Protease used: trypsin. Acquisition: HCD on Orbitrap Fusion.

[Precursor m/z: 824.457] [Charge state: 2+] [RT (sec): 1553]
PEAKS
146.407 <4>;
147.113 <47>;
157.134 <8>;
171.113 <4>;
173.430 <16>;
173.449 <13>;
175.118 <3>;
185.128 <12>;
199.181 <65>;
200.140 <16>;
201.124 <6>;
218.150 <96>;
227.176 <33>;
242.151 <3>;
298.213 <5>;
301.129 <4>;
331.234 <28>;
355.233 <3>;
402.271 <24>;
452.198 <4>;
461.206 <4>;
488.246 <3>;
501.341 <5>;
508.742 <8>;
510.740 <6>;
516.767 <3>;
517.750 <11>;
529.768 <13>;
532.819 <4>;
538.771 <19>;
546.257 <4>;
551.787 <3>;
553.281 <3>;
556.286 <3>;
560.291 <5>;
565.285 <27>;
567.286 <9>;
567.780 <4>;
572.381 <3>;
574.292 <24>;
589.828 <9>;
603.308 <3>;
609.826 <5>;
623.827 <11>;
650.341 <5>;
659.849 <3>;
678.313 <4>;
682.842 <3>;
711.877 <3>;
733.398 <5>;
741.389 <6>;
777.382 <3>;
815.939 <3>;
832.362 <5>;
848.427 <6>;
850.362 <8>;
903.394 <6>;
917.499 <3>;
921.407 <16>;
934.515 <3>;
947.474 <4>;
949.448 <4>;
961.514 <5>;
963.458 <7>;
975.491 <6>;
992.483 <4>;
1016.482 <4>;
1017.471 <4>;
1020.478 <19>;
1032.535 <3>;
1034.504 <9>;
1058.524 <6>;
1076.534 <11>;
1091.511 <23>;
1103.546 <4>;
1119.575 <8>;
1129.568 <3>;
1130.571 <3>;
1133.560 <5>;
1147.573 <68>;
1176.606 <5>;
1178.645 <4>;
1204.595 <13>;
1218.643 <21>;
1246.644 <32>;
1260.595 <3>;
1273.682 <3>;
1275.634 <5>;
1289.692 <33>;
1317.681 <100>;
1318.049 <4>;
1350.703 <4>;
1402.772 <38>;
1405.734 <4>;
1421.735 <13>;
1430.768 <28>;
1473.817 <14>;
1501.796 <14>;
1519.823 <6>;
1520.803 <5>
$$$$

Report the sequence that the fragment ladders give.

The precursor at m/z 824.457 with charge 2+ has a neutral mass of 1646.899 Da.

y series | from C-terminus | start H2O + H+ (19.018):
y1 147.113: +128.095 = K
y2 218.150: +71.037 = A
y3 331.234: +113.084 = L/I
y4 402.271: +71.037 = A
y5 501.341: +99.070 = V
y6 572.381: +71.040 = A
y 1178.645: +606.264 = a gap of unknown composition
y 1350.703: +172.058 = a gap consistent with D + G
y 1421.735: +71.032 = A
The whole peptide (MH+) lies 226.17 above the last y ion, matching maybe L/I + L/I

From the N-terminus, the b series, with one proton (1.007) as its origin:
b2 227.176: +226.169 = maybe L/I + L/I
b3 298.213: +71.037 = A
b4 355.233: +57.020 = G
b 741.389: +386.156 = a gap of unknown composition
b 975.491: +234.102 = a gap consistent with A + Y, or F + S, or H + P
b 1076.534: +101.043 = T
b 1147.573: +71.039 = A
b 1246.644: +99.071 = V
b 1317.681: +71.037 = A
b 1430.768: +113.087 = L/I
b 1501.796: +71.028 = A
Last b ion to whole peptide (MH+, less water): 128.10 = K

b 355.233 plus y 1178.645 differs from the neutral mass plus two protons by 115.04 = D
b 741.389 plus y 1178.645 differs from the neutral mass plus two protons by 271.12 = a gap consistent with D + R

Reading, N- to C-terminus: <226.169>AGD<271.12><234.102>TAVALAK (unresolved stretches are given as masses). L is written for L/I.

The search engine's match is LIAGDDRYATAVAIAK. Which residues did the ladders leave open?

226.169 = LI (calculated 226.168)
271.12 = DR (calculated 271.128)
234.102 = YA (calculated 234.100)
Whole peptide: calculated 1646.899 Da, measured 1646.899.

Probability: 0.99
Assigned peaks:
  147.11 y1
  218.15 y2
  331.23 y3
  402.27 y4
  501.34 y5
  572.38 y6
  1178.65 y11
  589.83 y11++
  1350.70 y13
  1421.74 y14
  227.18 b2
  298.21 b3
  355.23 b4
  741.39 b7
  975.49 b9
  488.25 b9++
  1076.53 b10
  538.77 b10++
  1147.57 b11
  574.29 b11++
  1246.64 b12
  623.83 b12++
  1317.68 b13
  1430.77 b14
  1501.80 b15
  200.14 y2-H2O
  201.12 y2-NH3
  1058.52 b10-H2O
  529.77 b10-H2O++
  1129.57 b11-H2O
  565.29 b11-H2O++
  650.34 b13-H2O++
  199.18 a2
  1119.58 a11
  1218.64 a12
  1289.69 a13
  1402.77 a14
  815.94 p-NH3++
  157.13 IA-CO internal
  171.11 AV internal
  185.13 IA internal
  242.15 IAG internal
  1130.57 b11-H2O isotope